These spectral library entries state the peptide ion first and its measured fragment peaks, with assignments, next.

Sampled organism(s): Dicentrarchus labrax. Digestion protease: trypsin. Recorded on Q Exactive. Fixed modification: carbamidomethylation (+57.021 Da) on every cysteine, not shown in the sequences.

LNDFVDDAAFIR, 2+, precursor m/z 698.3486
[101.071,11];
[102.055,8];
[104.053,10];
[110.072,31];
[116.071,13];
[120.081,87] [imm. F];
[129.102,39];
[130.087,14];
[136.076,36];
[141.102,8];
[147.113,21];
[155.081,8];
[158.093,8] [y1-NH3];
[159.076,10];
[159.091,8];
[165.102,9];
[169.134,7];
[173.092,8];
[175.119,44] [y1];
[183.113,23];
[200.139,17] [a2];
[201.123,8];
[211.108,23] [b2-NH3];
[215.139,12];
[219.150,10] [FV-CO internal];
[221.128,7];
[227.103,9];
[227.176,10];
[228.134,44] [b2];
[230.078,27] [ND internal];
[235.107,13] [DF-CO internal];
[235.144,14];
[244.166,9];
[247.145,7] [FV internal];
[251.103,16];
[263.104,11] [DF internal];
[263.139,15];
[279.097,7];
[288.203,16] [y2];
[326.134,14] [b3-NH3];
[343.161,90] [b3];
[377.146,33] [NDF internal];
[418.244,9] [y3-NH3];
[427.196,7];
[435.272,17] [y3];
[445.209,34];
[462.234,21];
[476.215,8] [NDFV internal];
[506.310,18] [y4];
[577.346,100] [y5];
[586.292,8];
[674.361,13] [y6-H2O];
[692.372,90] [y6];
[746.399,14];
[770.377,7];
[775.429,8];
[790.369,11] [y7-NH3];
[807.400,92] [y7];
[876.403,8];
[877.403,10];
[906.468,54] [y8];
[917.400,7];
[1053.529,23] [y9];
[1168.564,26] [y10]
Match confidence: 99%

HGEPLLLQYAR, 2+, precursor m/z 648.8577
[92.485,5];
[96.075,4];
[101.071,9] [imm. Q];
[102.055,7] [imm. E];
[104.053,9];
[110.071,100] [imm. H];
[110.680,4];
[115.087,5];
[120.081,18];
[129.102,25];
[130.086,13];
[136.076,24] [imm. Y];
[137.125,5];
[138.066,6];
[144.564,4];
[147.113,10];
[157.745,4];
[159.091,5];
[167.092,9] [a2];
[175.119,19] [y1];
[183.149,8];
[185.164,4];
[187.107,9];
[187.144,9];
[195.087,50] [b2];
[197.128,6];
[200.139,10];
[201.123,5];
[207.865,5];
[215.139,6];
[223.730,5];
[228.135,9];
[233.293,4];
[234.047,4];
[250.327,5];
[283.346,5];
[288.108,10];
[296.136,5] [a3];
[306.119,40] [b3-H2O];
[324.130,30] [b3];
[327.202,4];
[537.277,8] [y4];
[620.151,4];
[639.850,4] [precursor-H2O(2+)];
[716.365,4];
[736.163,6];
[747.551,4];
[763.448,4] [y6];
[858.374,5];
[876.534,6] [y7];
[935.455,5];
[973.580,56] [y8];
[1102.619,16] [y9];
[1159.640,25] [y10]
Match confidence: 99%

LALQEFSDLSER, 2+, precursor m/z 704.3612
[101.071,53] [imm. Q];
[110.072,15];
[120.081,57] [imm. F];
[129.066,7];
[129.102,26];
[130.086,14];
[131.118,21];
[136.076,63];
[143.118,16];
[145.061,8];
[147.113,29];
[157.134,75] [a2];
[159.092,7];
[169.133,7];
[171.113,10];
[173.129,7] [LS-CO internal];
[175.119,40] [y1];
[183.113,7] [LS-H2O internal];
[185.129,100] [b2];
[197.128,10];
[199.180,24];
[201.123,7] [LS internal];
[207.113,9];
[214.155,12] [LQ-CO internal];
[221.129,13];
[225.123,12];
[227.176,25];
[229.118,11] [DL internal];
[231.097,7];
[240.097,9];
[242.150,47] [LQ internal];
[243.134,8];
[249.160,20];
[253.191,8];
[277.155,12];
[298.212,12] [b3];
[300.155,11];
[315.239,8];
[356.217,9];
[371.193,18] [LQE internal];
[373.208,17];
[391.194,26] [y3];
[405.213,18];
[442.728,7];
[504.278,47] [y4];
[546.753,25] [y9-H2O(2+)];
[619.304,26] [y5];
[652.338,16];
[706.336,79] [y6];
[764.391,7];
[822.444,14];
[853.404,97] [y7];
[889.434,49];
[948.435,7];
[951.489,14];
[964.432,11] [y8-H2O];
[982.354,7];
[982.448,94] [y8];
[1093.485,29] [y9-NH3];
[1110.505,46] [y9];
[1160.648,7];
[1182.542,9];
[1223.584,11] [y10];
[1224.583,14] [y10 iso1]
Match confidence: 99%

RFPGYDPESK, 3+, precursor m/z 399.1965
[84.045,6] [imm. E-H2O];
[84.081,17] [imm. K-NH3];
[86.097,32];
[88.040,22] [imm. D];
[91.055,4];
[101.071,4];
[102.055,3] [imm. E];
[104.053,12];
[110.072,9];
[112.087,3] [imm. R-NH3];
[113.071,11];
[119.049,7];
[120.081,10] [imm. F];
[129.102,28] [y1-H2O];
[130.086,6] [y1-NH3];
[136.076,100] [imm. Y];
[147.113,10] [y1];
[155.082,4] [PG internal];
[157.108,5];
[167.082,3];
[171.113,3];
[175.119,9];
[185.092,3] [DP-CO internal];
[185.165,3];
[199.108,9] [PE-CO internal];
[199.180,4];
[213.087,3] [DP internal];
[216.134,7] [y2-H2O];
[227.103,10] [PE internal];
[227.176,3];
[230.624,17] [y4(2+)];
[234.145,36] [y2];
[255.145,3];
[259.155,5];
[270.618,3];
[272.171,3];
[276.183,11] [a2];
[279.098,5] [YD internal];
[287.151,4] [b2-NH3];
[301.187,4];
[303.213,3];
[304.177,27] [b2];
[314.134,6] [PES internal];
[332.144,3];
[342.129,3] [DPE internal];
[345.177,13] [y3-H2O];
[363.187,4] [y3];
[369.224,3];
[394.725,5];
[430.255,13] [a4];
[433.171,6] [PGYD internal];
[442.229,4] [y4-H2O];
[458.251,77] [b4];
[460.240,47] [y4];
[466.277,11];
[544.768,3];
[575.267,6] [y5];
[593.319,17] [a5];
[603.066,3];
[621.314,13] [b5];
[665.354,3];
[691.387,5];
[736.338,6] [b6];
[788.440,5]
Match confidence: 99%

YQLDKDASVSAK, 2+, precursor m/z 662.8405
[94.939,10];
[101.071,11] [imm. Q];
[110.678,11];
[117.099,8];
[129.102,53] [y1-H2O];
[130.087,22] [y1-NH3];
[134.208,10];
[136.076,100] [imm. Y];
[147.113,29] [y1];
[171.149,36];
[175.119,13];
[181.097,58];
[218.150,14] [y2];
[275.103,24] [b2-NH3];
[283.342,11];
[292.129,83] [b2];
[305.182,19] [y3];
[332.325,10];
[394.708,11] [y8-NH3(2+)];
[442.718,13];
[491.284,17] [y5];
[517.281,17] [y10(2+)];
[562.318,18] [y6];
[572.795,15] [y11-NH3(2+)];
[574.443,12];
[584.004,11];
[596.169,10];
[598.322,25];
[617.249,12];
[677.345,18] [y7];
[729.377,13];
[805.438,24] [y8];
[920.465,30] [y9];
[1033.548,33] [y10];
[1047.057,11];
[1168.721,13];
[1229.919,13]
Match confidence: 99%

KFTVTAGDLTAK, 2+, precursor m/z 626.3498
[92.486,4];
[101.108,8] [a1];
[102.055,4];
[102.706,3];
[110.071,4];
[120.081,14] [imm. F];
[129.102,100] [y1-H2O];
[130.086,11] [y1-NH3];
[136.076,4];
[147.112,17] [y1];
[171.077,3];
[173.129,5];
[175.119,5];
[183.149,3];
[185.128,10];
[185.165,15];
[196.767,3];
[197.129,4];
[201.123,8] [y2-NH3];
[213.160,8];
[218.150,9] [y2];
[221.128,3] [FT-CO internal];
[231.113,4] [FT-H2O internal];
[231.149,7];
[243.134,4];
[249.123,5] [FT internal];
[258.159,7] [b2-H2O];
[259.143,8] [b2-NH3];
[261.155,3];
[276.170,17] [b2];
[283.352,4];
[315.181,3];
[319.197,13] [y3];
[342.202,3];
[345.139,3] [TAGD internal];
[377.218,5] [b3];
[387.187,4] [GDLT internal];
[412.223,4];
[413.240,3];
[421.186,4];
[432.281,16] [y4];
[440.214,3];
[448.292,4];
[458.223,5];
[492.225,3];
[493.225,4];
[547.307,4] [y5];
[604.330,8] [y6];
[617.342,3] [precursor-H2O(2+)];
[617.840,4] [precursor-NH3(2+)];
[675.366,11] [y7];
[723.561,3];
[734.787,5];
[776.413,23] [y8];
[820.416,7] [b8];
[863.914,3];
[875.483,13] [y9];
[933.498,4] [b9];
[958.518,4] [y10-H2O];
[976.528,34] [y10];
[1103.715,3];
[1105.585,5] [b11];
[1123.594,9] [y11];
[1274.878,4]
Match confidence: 99%